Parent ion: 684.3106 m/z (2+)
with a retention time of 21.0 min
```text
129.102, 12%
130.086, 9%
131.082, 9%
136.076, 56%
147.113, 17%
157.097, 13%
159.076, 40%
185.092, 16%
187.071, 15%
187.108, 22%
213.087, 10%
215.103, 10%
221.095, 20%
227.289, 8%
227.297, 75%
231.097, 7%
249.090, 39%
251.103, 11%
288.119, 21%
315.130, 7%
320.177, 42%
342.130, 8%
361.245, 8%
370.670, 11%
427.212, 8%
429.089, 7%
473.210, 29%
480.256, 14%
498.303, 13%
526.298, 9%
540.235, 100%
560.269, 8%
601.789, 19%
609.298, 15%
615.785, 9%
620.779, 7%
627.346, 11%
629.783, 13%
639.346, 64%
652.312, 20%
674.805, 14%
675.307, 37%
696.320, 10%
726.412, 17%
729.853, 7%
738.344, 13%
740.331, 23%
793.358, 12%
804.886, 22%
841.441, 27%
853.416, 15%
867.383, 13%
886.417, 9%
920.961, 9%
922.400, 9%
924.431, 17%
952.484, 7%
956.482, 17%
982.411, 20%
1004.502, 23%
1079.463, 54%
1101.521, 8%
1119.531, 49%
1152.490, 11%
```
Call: M[+15.9949]TN[+0.9840]YDVEHTIK
Conf.: confident
PTMs: oxidation on M1 and deamidation on N3
Molecular formula: C58H90N14O22S
Calculated monoisotopic mass: 1366.6075 Da
Precursor error: -0.6 ppm
Bond coverage: 8 of 10
Observed mass: 1366.607 Da
Ions assigned: 129.102 is y1-H2O, 130.086 is y1-NH3, 136.076 is imm Y, 147.113 is y1, 185.092 is b2-CH4SO, 221.095 is a2, 249.090 is b2, 361.245 is y3, 498.303 is y4, 560.269 is y9^2, 601.789 is y10-H2O^2, 627.346 is y5, 652.312 is parent-CH4SO^2, 675.307 is parent-H2O^2, 726.412 is y6, 841.441 is y7, 1004.502 is y8, 1101.521 is y9-H2O, 1119.531 is y9

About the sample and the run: The biological material was derived from Homo sapiens. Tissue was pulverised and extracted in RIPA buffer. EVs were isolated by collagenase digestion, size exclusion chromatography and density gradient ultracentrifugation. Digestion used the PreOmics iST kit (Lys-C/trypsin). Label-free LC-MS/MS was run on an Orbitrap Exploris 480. The protease here was trypsin. For these measurements the instrument was Orbitrap Exploris 480 and fragmentation was done by HCD.